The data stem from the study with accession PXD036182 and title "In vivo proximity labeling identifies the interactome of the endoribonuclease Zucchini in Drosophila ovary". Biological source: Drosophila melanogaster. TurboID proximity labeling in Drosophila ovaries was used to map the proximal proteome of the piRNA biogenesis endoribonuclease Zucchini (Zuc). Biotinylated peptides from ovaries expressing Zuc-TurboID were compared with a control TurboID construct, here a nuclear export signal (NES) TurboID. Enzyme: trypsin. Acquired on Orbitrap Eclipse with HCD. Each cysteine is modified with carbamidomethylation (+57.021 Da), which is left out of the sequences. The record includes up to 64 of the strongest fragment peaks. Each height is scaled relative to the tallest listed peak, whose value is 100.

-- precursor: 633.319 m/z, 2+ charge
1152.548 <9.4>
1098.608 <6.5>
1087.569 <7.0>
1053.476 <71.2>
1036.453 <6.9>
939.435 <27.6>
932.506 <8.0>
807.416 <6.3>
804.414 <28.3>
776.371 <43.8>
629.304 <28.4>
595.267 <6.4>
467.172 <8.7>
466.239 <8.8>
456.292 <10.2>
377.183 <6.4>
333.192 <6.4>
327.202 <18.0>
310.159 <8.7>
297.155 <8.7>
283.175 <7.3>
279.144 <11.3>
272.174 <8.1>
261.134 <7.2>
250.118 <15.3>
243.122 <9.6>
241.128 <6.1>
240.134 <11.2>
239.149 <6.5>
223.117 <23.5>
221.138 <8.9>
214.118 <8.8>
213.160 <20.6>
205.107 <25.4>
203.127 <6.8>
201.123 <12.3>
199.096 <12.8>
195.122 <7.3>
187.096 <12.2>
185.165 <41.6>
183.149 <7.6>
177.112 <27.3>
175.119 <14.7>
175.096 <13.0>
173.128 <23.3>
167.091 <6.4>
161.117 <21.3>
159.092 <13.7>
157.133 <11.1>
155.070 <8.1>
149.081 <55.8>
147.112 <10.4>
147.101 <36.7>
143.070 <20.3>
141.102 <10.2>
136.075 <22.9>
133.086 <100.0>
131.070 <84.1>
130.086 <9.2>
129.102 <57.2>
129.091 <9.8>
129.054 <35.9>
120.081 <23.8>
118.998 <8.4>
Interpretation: IVNYFYGAYR
Estimated confidence: 99%
PTMs: none; Molecular formula: C62H84N14O15; Monoisotopic mass: 1264.6241 Da; Share of listed intensity explained: 28%; Bonds covered: 7 of 9; Species: Drosophila melanogaster; Neutral mass: 1264.623 Da; Order taken from the database: G7-Y9
Annotated peaks: 175.12 -> y1, 466.24 -> y4, 629.30 -> y5, 776.37 -> y6, 939.44 -> y7, 1053.48 -> y8, 1152.55 -> y9, 213.16 -> b2, 327.20 -> b3, 1036.45 -> y8-NH3, 185.17 -> a2, 377.18 -> VNY internal, 120.08 -> Imm-F, 136.08 -> Imm-Y